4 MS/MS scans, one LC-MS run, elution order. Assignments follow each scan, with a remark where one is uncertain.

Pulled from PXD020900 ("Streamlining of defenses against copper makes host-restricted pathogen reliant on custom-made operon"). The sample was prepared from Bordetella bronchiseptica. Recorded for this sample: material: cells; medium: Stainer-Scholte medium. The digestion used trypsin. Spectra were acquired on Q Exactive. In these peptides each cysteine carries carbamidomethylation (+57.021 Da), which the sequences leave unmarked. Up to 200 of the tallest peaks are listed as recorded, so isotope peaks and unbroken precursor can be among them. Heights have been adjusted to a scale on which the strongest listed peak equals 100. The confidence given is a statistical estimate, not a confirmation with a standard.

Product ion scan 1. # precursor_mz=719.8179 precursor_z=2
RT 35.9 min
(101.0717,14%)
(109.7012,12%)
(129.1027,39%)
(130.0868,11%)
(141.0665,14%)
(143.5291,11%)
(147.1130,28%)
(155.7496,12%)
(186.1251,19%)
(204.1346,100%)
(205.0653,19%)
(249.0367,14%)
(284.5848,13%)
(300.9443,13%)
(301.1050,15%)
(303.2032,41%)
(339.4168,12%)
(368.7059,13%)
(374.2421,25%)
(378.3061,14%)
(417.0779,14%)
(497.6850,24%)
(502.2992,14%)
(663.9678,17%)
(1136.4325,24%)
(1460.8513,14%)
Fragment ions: 204.1346 y2, 129.1027 y1-H2O, 147.1130 y1, 186.1251 y2-H2O, 205.0653 b2, 141.0665 b2-CH4SO, 101.0717 immonium Q, 130.0868 y1-NH3
Call: GM[+15.9949]VQGM[+15.9949]EDIAGGGGK
Probability correct: 40%
Lower-ranked matches: none in contention

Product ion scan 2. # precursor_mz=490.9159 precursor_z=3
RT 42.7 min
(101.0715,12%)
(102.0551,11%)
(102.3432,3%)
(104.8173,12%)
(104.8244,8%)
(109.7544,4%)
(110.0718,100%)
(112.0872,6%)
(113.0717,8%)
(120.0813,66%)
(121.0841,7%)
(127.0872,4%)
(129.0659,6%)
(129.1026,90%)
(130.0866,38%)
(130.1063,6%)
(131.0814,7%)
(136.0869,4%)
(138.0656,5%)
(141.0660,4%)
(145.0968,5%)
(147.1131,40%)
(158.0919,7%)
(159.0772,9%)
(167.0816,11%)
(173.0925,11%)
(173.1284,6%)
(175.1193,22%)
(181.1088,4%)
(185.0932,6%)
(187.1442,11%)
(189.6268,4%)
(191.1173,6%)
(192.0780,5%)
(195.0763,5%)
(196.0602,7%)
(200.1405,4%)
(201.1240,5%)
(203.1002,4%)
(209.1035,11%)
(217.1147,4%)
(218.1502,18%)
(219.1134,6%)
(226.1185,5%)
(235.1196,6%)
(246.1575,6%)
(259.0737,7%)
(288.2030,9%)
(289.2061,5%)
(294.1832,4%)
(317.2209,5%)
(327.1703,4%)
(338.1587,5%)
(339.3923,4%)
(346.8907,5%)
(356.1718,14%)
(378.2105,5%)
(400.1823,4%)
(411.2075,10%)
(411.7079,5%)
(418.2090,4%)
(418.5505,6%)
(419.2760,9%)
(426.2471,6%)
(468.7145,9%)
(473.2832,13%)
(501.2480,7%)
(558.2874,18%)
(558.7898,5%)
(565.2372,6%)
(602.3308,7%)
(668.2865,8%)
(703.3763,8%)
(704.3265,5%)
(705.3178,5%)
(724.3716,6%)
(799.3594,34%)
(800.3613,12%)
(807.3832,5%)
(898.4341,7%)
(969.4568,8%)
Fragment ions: 110.0718 immonium H, 129.1026 y1-H2O, 120.0813 immonium F, 147.1131 y1, 130.0866 y1-NH3, 558.2874 y10++, 218.1502 y2, 356.1718 b3, 102.0551 immonium E, 501.2480 y9-NH3++, 121.0841 immonium F isotope, 219.1134 b2, 130.1063 y1-H2O isotope, 191.1173 a2, 112.0872 immonium R-NH3, 558.7898 y10++ isotope, 317.2209 y3, 338.1587 b3-H2O, 201.1240 y2-NH3, 200.1405 y2-H2O
Call: FAHPVRDESDVAK
Probability correct: 85%
Lower-ranked matches: none in contention
PTMs: none
Theoretical neutral mass: 1469.7263 Da
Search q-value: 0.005
Protein match: Uroporphyrinogen decarboxylase (hemE, Q7WEN2)
Taxon: Bordetella bronchiseptica
Order not fixed by the main ion series: F1-A2, P4-D10

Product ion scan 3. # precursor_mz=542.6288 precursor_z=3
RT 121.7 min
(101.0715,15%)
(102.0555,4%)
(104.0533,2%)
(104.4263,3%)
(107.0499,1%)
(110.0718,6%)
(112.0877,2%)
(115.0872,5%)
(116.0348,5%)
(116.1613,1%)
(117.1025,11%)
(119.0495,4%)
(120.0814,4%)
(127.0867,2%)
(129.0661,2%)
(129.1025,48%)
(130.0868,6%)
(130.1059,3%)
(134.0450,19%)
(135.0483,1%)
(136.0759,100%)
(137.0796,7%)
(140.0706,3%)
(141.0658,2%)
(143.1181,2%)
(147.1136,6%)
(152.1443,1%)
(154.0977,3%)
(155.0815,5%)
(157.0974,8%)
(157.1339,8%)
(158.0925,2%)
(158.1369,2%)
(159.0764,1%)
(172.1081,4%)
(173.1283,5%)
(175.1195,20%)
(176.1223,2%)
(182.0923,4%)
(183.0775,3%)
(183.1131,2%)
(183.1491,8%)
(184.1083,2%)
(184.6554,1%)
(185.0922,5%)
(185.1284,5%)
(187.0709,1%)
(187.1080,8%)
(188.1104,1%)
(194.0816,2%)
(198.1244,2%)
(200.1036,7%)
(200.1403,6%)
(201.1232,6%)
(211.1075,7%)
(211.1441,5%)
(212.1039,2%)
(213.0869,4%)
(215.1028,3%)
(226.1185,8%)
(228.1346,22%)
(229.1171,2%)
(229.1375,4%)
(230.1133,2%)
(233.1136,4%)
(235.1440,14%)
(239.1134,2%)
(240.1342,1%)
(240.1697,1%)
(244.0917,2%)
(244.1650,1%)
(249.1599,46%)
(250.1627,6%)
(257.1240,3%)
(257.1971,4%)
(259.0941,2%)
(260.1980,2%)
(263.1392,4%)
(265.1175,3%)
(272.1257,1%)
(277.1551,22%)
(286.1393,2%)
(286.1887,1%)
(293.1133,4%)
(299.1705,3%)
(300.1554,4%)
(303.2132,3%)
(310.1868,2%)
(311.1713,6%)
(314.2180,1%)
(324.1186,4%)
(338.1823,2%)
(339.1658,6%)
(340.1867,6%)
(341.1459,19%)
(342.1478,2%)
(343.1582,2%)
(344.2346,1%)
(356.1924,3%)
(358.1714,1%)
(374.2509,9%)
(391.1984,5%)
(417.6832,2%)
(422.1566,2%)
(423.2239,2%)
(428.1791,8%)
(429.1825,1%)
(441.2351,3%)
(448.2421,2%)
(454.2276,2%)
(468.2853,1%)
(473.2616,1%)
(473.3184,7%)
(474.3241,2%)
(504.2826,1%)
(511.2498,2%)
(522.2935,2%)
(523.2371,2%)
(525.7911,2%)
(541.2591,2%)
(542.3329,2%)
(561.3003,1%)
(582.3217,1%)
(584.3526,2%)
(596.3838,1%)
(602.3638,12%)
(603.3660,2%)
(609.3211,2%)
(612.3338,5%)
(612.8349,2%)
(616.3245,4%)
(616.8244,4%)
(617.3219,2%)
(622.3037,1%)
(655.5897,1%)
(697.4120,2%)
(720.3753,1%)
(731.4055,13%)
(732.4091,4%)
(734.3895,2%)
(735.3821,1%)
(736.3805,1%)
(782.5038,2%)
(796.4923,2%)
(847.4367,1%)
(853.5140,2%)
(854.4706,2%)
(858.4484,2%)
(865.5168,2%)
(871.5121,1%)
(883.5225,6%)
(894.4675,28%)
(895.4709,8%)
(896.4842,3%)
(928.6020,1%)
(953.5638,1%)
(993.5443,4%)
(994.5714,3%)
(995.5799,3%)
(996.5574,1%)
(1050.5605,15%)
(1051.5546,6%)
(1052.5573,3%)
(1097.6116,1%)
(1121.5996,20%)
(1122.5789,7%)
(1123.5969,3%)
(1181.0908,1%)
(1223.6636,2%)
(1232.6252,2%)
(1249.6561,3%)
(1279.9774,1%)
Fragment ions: none
Call: no peptide assigned
Several fragments fit a peptide of similar m/z: IYVQAGVYEEVAKR/3 at m/z 542.29, with 175.1195 y1, 277.1551 b2, 303.2132 y2, 374.2509 y3, 473.3184 y4, 504.2826 b4, 602.3638 y5, 731.4055 b7, 894.4675 b8, 1050.5605 y9, 1121.5996 y10, 1249.6561 y11

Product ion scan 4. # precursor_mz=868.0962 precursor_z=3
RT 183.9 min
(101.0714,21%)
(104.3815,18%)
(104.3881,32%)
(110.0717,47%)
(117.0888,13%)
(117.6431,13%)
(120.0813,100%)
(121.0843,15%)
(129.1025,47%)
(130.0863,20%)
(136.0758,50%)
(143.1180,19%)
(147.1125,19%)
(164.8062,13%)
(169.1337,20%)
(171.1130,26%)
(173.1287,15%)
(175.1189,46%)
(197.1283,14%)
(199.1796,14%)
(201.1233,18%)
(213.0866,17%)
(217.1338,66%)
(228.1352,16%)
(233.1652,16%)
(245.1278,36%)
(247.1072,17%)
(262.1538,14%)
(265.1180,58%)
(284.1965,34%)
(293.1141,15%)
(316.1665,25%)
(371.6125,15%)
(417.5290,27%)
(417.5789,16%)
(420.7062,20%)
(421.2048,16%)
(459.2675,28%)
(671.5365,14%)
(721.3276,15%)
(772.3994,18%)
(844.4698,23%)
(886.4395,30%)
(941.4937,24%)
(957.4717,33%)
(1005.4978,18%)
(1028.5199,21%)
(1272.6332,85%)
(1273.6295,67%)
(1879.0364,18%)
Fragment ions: none
Call: none found